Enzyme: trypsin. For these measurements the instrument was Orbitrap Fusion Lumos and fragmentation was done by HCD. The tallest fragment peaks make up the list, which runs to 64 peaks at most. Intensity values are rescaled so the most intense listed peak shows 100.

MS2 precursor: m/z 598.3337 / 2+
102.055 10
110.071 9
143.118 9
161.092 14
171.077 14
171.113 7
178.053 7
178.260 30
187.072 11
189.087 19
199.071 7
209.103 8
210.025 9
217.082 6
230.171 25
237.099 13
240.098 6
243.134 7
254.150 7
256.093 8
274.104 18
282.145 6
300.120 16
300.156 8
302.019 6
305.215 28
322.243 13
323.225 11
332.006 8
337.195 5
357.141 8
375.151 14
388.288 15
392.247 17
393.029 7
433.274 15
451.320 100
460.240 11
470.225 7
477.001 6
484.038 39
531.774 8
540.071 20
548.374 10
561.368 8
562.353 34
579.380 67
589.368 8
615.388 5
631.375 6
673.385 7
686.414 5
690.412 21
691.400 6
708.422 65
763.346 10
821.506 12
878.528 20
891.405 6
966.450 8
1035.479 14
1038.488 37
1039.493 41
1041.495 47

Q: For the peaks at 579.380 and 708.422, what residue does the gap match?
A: Difference 129.042, in line with glutamate (E) (residue mass 129.043).

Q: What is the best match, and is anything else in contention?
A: TSEGLEQK[+304.2071]
Confidence: 90%
Also possible: n/a

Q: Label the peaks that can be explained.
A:
451.320  y1
579.380  y2
708.422  y3
562.353  y2-NH3
305.215  tag ion
690.412  y3-H2O
878.528  y5
189.087  b2
274.104  int. SEG
300.120  b3-H2O
161.092  a2
375.151  b4
171.077  b2-H2O
821.506  y4
102.055  imm E
357.141  b4-H2O
561.368  y2-H2O
300.156  int. EGL
256.093  int. SEG-H2O
470.225  b5-H2O
691.400  y3-NH3
282.145  int. EGL-H2O